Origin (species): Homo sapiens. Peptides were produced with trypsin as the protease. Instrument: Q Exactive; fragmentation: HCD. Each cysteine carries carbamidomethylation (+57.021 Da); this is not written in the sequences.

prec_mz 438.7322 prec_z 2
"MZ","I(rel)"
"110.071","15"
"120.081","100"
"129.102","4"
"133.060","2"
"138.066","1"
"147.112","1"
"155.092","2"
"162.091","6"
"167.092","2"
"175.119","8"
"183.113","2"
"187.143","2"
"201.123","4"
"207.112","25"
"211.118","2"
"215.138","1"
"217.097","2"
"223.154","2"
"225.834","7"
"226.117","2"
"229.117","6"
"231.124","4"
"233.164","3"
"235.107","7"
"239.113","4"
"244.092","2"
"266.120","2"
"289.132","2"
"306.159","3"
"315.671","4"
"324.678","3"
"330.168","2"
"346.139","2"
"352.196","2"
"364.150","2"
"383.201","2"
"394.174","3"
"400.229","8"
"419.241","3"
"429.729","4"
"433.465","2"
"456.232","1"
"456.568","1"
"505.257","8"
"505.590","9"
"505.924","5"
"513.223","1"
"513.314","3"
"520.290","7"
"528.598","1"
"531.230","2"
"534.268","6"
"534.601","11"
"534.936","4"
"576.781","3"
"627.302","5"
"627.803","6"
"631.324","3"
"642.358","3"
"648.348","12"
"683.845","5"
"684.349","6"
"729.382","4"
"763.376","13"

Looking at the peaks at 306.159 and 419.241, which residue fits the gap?
The gap comes to 113.082. The residue that fits is leucine or isoleucine (L/I), residue mass 113.084.

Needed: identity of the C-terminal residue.
That is arginine (R).

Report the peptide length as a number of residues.
It contains 7 residues.

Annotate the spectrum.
{"175.119": "y1+ +R", "306.159": "y2+ +M", "419.241": "y3+ +I", "520.290": "y4+ +T", "648.348": "y5+ +Q", "324.678": "y5++", "763.376": "y6+ +D", "229.117": "b2+ +LD", "289.132": "y2-NH3+", "631.324": "y5-NH3+", "315.671": "y5-H2O++", "201.123": "a2+", "429.729": "precursor-H2O++"}

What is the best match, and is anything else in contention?
- LDQTIMR	0.99
Probably co-isolated: FSEIPQR/2 at m/z 438.73, with b2+ 235.107, b3+ 364.150, y3+ 400.229, y4+ 513.314, y5+ 642.358, y6+ 729.382